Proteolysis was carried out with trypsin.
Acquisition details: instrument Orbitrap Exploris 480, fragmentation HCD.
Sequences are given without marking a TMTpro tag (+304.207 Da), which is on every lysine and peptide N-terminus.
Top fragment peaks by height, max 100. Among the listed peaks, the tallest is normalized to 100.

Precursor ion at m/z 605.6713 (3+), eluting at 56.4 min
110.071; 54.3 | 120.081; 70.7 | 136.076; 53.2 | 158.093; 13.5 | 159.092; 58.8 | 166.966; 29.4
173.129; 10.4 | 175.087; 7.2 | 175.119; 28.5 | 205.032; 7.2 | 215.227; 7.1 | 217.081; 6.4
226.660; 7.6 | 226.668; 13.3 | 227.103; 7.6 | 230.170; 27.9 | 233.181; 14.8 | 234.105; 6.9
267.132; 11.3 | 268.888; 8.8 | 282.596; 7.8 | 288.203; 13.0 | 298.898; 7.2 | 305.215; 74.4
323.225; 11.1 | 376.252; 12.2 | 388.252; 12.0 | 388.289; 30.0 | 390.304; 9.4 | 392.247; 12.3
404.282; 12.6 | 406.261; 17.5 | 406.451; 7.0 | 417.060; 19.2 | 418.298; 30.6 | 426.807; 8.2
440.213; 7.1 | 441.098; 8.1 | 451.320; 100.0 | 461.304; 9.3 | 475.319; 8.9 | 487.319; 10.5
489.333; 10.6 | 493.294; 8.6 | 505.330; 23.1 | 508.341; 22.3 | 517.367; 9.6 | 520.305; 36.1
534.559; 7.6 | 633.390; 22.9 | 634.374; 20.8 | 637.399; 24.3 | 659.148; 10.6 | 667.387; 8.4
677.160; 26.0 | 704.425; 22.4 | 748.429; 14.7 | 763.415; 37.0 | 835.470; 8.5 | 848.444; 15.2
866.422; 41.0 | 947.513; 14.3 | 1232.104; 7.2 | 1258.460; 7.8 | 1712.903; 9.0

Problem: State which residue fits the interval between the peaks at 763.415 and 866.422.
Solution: Subtraction gives 103.007, which matches the residue mass of cysteine (C) (103.009).

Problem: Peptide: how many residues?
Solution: Peptide length = 10 residues.

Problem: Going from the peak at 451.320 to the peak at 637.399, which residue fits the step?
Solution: The distance between the peaks is 186.079, which fits the residue mass of tryptophan (W), 186.079.

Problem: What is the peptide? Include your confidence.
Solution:
1. ISEECIAQWK	0.99

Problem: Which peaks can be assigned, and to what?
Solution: immonium W = 159.092 | intact tag = 305.215 | a1 = 390.304 | b1 = 418.298 | y1 = 451.320 | b2-H2O = 487.319 | b2 = 505.330 | b3 = 634.374 | y2 = 637.399 | y3-NH3 = 748.429 | b4 = 763.415 | b5 = 866.422

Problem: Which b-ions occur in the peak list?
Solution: b1, b2, b3, b4 and b5.

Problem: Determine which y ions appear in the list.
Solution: y1 and y2.